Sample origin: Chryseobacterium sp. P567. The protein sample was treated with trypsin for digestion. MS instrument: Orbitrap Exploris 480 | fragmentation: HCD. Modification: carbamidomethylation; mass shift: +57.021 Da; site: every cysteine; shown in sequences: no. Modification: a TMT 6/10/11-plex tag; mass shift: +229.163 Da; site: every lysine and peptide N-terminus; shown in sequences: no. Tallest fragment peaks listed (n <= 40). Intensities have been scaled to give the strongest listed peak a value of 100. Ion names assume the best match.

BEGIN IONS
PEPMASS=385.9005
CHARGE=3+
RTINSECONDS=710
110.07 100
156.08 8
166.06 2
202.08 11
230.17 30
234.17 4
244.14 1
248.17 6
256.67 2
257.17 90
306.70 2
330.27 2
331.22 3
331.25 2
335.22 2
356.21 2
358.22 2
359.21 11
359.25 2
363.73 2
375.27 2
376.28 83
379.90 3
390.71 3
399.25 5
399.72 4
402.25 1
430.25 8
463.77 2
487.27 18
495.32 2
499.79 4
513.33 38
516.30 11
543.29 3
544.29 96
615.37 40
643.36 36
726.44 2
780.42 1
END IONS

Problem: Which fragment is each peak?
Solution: y1 (376.28) | y2 (513.33) | y2(2+) (257.17) | y3(2+) (306.70) | y4(2+) (335.22) | y5 (726.44) | y5(2+) (363.73) | y6(2+) (399.25) | b1 (359.21) | b2 (430.25) | b3 (487.27) | b4 (544.29) | b5 (643.36) | b6 (780.42) | b6(2+) (390.71) | y1-17 (359.25) | y2-18 (495.32) | a1 (331.22) | a2 (402.25) | a4 (516.30) | a5 (615.37) | precursor-18(3+) (379.90) | H immonium (110.07) | tag ion (230.17)

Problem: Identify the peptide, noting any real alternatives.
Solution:
#1 EAGGVHK | 99%

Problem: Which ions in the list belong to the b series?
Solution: b1, b2, b3, b4, b5 and b6.

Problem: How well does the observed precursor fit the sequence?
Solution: The m/z should be 385.9011 in theory, so the error is -1.5 ppm.

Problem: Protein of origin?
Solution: Thioredoxin reductase (trxB, A0A411DKR9, Chryseobacterium indologenes), residues 92 to 98.

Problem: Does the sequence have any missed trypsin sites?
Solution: Missed cleavages: none.